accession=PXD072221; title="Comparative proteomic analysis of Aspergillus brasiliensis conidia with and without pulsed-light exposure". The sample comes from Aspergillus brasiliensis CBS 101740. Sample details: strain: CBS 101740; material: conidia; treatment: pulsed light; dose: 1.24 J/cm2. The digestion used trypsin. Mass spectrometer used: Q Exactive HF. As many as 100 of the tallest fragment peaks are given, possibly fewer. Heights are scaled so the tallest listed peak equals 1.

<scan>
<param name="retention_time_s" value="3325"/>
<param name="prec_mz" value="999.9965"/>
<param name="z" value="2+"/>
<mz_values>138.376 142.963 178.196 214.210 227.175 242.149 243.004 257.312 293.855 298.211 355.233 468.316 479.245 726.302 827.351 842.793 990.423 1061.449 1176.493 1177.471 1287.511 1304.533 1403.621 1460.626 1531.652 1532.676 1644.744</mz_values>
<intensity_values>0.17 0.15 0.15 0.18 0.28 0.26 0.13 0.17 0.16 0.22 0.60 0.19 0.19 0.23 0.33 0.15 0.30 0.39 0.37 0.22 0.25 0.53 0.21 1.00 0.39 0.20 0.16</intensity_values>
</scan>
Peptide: LLQLAGVQDAYTC(cam)SSGSTK
Confidence: confident
Modifications: carbamidomethylation on C13; Elemental formula: C84H139N23O31S; Error: +2.8 ppm; Explained intensity: 75%; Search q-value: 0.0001; Taxon: Aspergillus brasiliensis; Measured neutral mass: 1997.978 Da
What each peak is:
1460.63 y14
355.23 b3
1304.53 y12
1531.65 y15
1061.45 y10
1176.49 y11
827.35 y8
990.42 y9
227.18 b2
242.15 internal LQ
1287.51 y12-NH3
726.30 y7
1403.62 y13
479.25 y5
468.32 b4
1644.74 y16